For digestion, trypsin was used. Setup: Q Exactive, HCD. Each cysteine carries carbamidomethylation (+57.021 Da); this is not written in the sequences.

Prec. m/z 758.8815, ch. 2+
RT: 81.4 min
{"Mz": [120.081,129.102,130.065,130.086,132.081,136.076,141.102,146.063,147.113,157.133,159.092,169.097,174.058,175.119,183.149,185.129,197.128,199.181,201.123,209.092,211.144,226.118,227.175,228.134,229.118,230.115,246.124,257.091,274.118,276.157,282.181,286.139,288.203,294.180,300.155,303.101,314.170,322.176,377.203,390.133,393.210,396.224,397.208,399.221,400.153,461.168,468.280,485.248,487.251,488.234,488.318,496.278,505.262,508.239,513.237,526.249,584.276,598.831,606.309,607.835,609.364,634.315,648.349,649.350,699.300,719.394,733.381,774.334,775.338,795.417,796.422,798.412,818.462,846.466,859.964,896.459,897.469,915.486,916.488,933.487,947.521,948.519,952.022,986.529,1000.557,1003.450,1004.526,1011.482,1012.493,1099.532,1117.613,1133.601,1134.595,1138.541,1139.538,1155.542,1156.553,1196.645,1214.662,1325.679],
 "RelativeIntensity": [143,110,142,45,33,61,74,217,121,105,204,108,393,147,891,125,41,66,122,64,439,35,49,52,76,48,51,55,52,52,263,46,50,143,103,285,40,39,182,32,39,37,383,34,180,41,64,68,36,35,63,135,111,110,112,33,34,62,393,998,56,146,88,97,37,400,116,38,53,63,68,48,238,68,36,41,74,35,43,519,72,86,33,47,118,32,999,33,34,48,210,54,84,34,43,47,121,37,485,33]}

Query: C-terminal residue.
It is lysine (K).

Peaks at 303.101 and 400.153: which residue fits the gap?
Gap 97.052: proline (P), residue mass 97.053.

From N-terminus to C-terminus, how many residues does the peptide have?
It has 13 residues.

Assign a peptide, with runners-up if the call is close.
[Acetyl]-MEPIADVLTQTEK 99%

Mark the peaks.
y9 (1004.526) | y11²⁺ (607.835) | PI-CO internal (183.149) | y8 (933.487) | y11 (1214.662) | PI internal (211.144) | y6 (719.394) | b1 (174.058) | y5 (606.309) | PIAD internal (397.208) | b2 (303.101) | PIA internal (282.181) | y7 (818.462) | a1 (146.063) | y10 (1117.613) | y3 (377.203) | b3 (400.153) | PIADV internal (496.278) | IA internal (185.129) | y1 (147.113) | b4 (513.237) | y4 (505.262) | y1-H2O (129.102) | IA-CO internal (157.133) | IAD internal (300.155) | y11-H2O²⁺ (598.831) | PIADVL internal (609.364) | y2 (276.157) | TQ internal (230.115) | ADV internal (286.139) | y1-NH3 (130.086) | b6 (699.300) | y11-H2O (1196.645) | y4-H2O (487.251) | y8-H2O (915.486) | y4-NH3 (488.234) | b5 (584.276) | b9 (1012.493) | IADV internal (399.221)

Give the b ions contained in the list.
b1, b2, b3, b4, b5, b6 and b9.